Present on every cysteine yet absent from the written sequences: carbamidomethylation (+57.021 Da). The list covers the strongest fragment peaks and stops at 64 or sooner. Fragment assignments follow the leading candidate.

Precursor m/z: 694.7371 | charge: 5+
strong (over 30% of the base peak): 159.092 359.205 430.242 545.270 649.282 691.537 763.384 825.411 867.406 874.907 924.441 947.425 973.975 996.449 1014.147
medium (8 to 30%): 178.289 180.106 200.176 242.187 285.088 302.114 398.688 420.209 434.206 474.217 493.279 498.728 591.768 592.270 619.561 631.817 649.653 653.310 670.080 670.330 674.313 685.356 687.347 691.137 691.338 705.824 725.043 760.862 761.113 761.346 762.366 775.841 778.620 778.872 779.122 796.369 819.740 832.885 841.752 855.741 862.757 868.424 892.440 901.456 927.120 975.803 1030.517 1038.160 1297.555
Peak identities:
359.205 → y3 +PSR
180.106 → y3 2+
430.242 → y4 +A
545.270 → y5 +D
674.313 → y6 +E
761.346 → y7 +S
947.425 → y8 +W
474.217 → y8 2+
874.907 → y15 2+
924.441 → y16 2+ +V
973.975 → y17 2+ +V
649.653 → y17 3+
1030.517 → y18 2+ +L
687.347 → y18 3+
725.043 → y19 3+ +L
763.384 → y20 3+ +D
825.411 → y21 3+ +W
868.424 → y22 3+ +E
493.279 → b4
653.310 → b5 +C
796.369 → b6 +E(+14.02)
398.688 → b6 2+
867.406 → b7 +A
434.206 → b7 2+
996.449 → b8 +E
498.728 → b8 2+
591.768 → b9 2+ +W
1297.555 → b10 +D
649.282 → b10 2+
705.824 → b11 2+ +L
762.366 → b12 2+ +L
841.752 → b21 3+
975.803 → b24 3+ +WSE
1014.147 → b25 3+ +D
691.137 → precursor-H2O 5+
691.338 → precursor-NH3 5+
302.114 → int(WD)
159.092 → Imm-W
592.270 → b9 2+ 13C
691.537 → precursor-NH3 5+ 13C
Sequences that fit:
  LEHLCE(+14.02)AEWDLLVVDEAHHLVWSEDAPSR, 90%
Modifications: methylation on E6
Molecular formula: C154H229N41O49S
Calculated monoisotopic mass: 3468.6409 Da
Error: +2.4 ppm
Intensity explained: 77%
Bonds covered: 17 of 28
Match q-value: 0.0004
Protein match: RNA polymerase-associated protein RapA (rapA, P60241)
Position in protein: 266-294
Order not fixed by the main ion series: L1-L4, D15-V21, P27-R29

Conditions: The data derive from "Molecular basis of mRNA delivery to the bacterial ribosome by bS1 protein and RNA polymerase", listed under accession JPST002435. The specimen is from Escherichia coli. The sample: fraction: peptide SEC fraction 6. enzyme=trypsin. These are HCD spectra acquired on Orbitrap Fusion Lumos.